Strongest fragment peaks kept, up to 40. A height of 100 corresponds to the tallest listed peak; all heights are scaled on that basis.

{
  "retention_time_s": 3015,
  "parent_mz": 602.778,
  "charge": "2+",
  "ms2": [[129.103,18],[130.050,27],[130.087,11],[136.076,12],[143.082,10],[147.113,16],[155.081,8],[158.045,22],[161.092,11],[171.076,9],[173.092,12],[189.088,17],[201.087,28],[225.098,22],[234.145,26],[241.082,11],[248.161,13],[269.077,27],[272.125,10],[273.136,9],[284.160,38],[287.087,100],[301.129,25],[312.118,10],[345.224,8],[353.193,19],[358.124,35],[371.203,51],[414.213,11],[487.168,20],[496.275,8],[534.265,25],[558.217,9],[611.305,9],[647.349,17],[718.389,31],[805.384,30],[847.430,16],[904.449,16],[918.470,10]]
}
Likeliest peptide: (fo)-EEAEALYHSK
Probability correct: 0.90
Not ruled out: none close
Modifications: formylation on the N-terminus; Matched intensity: 74%; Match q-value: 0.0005; Order not shown by the fragments: none
Peak assignments: y_1-H2O+ = 129.103, a_1+ = 130.050, y_1-NH3+ = 130.087, Y immonium = 136.076, y_1+ = 147.113, b_1+ = 158.045, internal-EA-CO = 173.092, internal-EA = 201.087, internal-HS = 225.098, y_2+ = 234.145, b_2-H2O+ = 269.077, internal-AEA = 272.125, internal-YH-CO = 273.136, b_2+ = 287.087, internal-YH = 301.129, y_3-H2O+ = 353.193, b_3+ = 358.124, y_3+ = 371.203, internal-LYH = 414.213, b_4+ = 487.168, y_4+ = 534.265, y_5+ = 647.349, y_6+ = 718.389, y_7+ = 847.430, y_8+ = 918.470

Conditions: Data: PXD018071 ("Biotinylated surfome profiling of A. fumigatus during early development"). The biological source of the sample is Aspergillus fumigatus CEA10. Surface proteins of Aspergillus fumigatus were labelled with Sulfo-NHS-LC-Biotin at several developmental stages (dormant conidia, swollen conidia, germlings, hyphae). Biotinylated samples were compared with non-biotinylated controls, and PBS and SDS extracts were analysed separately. Recorded for this sample: strain: CEA10; extract: SDS buffer extract. Cleavage enzyme: trypsin. Instrument = Q Exactive HF.